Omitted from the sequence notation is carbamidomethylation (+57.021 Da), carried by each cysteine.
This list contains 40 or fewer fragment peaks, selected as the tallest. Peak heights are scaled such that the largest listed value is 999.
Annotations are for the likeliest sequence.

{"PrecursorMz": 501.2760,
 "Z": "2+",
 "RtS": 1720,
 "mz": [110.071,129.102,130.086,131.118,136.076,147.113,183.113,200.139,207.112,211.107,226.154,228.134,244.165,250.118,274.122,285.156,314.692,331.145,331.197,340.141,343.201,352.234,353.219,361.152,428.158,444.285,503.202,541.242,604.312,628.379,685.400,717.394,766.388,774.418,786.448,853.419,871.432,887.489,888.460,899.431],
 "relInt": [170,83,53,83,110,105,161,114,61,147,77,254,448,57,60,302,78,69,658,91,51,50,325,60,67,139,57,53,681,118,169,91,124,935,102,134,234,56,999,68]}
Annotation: 147.113 y1 +K | 244.165 y2 +P | 331.197 y3 +S | 444.285 y4 +I | 604.312 y5 +C | 717.394 y6 +I | 774.418 y7 +G | 888.460 y8 +N | 228.134 b2 +IN | 285.156 b3 +G | 129.102 y1-H2O | 130.086 y1-NH3 | 226.154 y2-H2O | 871.432 y8-NH3 | 211.107 b2-NH3 | 541.242 b5-NH3 | 200.139 a2 | 274.122 internal IC | 331.145 internal GIC | 361.152 internal CIS
Putative peptide: INGICISPK
Certainty: 0.99
Runners-up: none found
Molecular formula: C43H76N12O13S
Theoretical neutral mass: 1000.5376 Da
Residues whose order the peaks leave open: none

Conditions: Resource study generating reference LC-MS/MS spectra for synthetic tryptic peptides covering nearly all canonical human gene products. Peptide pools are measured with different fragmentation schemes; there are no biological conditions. Experimental condition: run type: standard. Fragmentation method: HCD. These are synthetic peptides, not a digest.